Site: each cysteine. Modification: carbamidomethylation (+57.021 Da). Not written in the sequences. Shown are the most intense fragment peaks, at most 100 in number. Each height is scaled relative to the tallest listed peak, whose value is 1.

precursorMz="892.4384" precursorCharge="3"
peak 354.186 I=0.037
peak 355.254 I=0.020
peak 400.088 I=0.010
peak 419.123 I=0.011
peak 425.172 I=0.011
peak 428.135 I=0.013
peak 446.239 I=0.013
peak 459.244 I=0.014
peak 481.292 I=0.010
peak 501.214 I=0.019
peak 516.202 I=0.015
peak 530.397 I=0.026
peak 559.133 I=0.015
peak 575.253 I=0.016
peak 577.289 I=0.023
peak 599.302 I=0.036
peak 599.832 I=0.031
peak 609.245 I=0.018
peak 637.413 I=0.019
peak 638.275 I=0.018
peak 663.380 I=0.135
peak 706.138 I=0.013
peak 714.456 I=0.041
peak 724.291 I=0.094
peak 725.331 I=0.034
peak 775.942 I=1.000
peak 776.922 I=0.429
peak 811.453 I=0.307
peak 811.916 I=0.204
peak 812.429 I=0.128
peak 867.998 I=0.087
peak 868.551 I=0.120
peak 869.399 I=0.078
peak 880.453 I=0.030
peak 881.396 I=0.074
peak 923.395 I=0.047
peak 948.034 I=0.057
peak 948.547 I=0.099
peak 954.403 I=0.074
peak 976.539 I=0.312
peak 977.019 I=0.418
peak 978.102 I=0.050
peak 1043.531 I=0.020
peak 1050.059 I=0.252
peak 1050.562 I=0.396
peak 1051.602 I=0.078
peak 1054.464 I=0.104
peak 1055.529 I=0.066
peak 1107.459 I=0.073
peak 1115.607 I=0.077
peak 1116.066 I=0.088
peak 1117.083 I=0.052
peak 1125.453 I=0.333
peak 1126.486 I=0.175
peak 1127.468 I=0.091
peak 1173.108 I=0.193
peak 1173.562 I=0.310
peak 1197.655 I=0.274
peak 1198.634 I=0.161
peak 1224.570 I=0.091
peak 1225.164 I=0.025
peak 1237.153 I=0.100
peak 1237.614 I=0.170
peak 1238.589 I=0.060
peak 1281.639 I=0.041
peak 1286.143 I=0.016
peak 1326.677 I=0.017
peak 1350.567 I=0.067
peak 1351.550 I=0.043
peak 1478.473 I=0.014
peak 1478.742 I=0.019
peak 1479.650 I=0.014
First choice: AMGADMFGCLAPQKPGEAEAIAAAGLK - near certain
Formula: C115H187N31O36S3
Share of listed intensity explained: 54%
Backbone bonds with an ion: 13 of 26
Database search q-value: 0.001
Protein match: Fructose-1,6-bisphosphatase (BAE27_14775, A0A1E7YJ03)
Organism: Acidithiobacillus caldus
Observed mass: 2674.293 Da
Labelled peaks: 663.380 -> y14++, 714.456 -> y8, 724.291 -> b7, 775.942 -> y16++, 811.453 -> y17++, 867.998 -> y18++, 881.396 -> b17++, 948.034 -> y19++, 948.547 -> y19++ isotope, 976.539 -> y20++, 1050.059 -> y21++, 1050.562 -> y21++ isotope, 1054.464 -> b10, 1107.459 -> b11-H2O, 1115.607 -> y22++, 1125.453 -> b11, 1173.108 -> y23++, 1197.655 -> y13, 1237.153 -> y25++, 1350.567 -> b13, 1351.550 -> b13 isotope

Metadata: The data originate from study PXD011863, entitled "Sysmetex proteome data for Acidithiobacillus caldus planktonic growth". Taxonomy: Acidithiobacillus caldus. The sample: material: planktonic cells. enzyme=trypsin. Run on LTQ Orbitrap Elite. Multiply charged fragments may be listed at their singly charged m/z, since the data were charge-deconvoluted.